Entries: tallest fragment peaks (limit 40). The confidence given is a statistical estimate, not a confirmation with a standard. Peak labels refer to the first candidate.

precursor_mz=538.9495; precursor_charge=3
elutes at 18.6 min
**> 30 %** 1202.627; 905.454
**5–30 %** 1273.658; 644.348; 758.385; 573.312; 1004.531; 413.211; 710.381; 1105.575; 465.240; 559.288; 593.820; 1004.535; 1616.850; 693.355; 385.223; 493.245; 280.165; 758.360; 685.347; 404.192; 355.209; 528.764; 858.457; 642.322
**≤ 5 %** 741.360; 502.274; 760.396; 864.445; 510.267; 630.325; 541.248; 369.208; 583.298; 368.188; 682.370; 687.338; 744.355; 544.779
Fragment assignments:
* 355.209 = y3
* 404.192 = int. FNAA
* 413.211 = b5
* 493.245 = b6-NH3
* 502.274 = y4
* 510.267 = b6
* 544.779 = y10-NH3++
* 559.288 = int. PTVFN
* 573.312 = y5
* 630.325 = int. PTVFNA
* 644.348 = y6
* 685.347 = y13-H2O++
* 693.355 = b8-NH3
* 710.381 = b8
* 741.360 = y7-NH3
* 758.385 = y7
* 905.454 = y8
* 1004.531 = y9
* 1105.575 = y10
* 1202.627 = y11
* 1273.658 = y12
Ranking:
1) GGINAPTVFNAAFHAK, 0.99
Formula: C74H111N21O20; Calculated mass: 1613.8314 Da; Matched intensity: 76%; Cleavages seen: 10 of 15; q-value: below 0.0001; Protein: Cytochrome-c peroxidase (Amuc_1091, B2UR32); Location: 216-231

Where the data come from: The sample was prepared from Akkermansia muciniphila ATCC BAA-835. Sample details: strain: ATCC BAA-835; treatment: monoculture; medium: BHI base medium; material: cell pellet; time: 24 h. Enzyme used for proteolysis: trypsin. What were the spectra measured on? timsTOF Pro.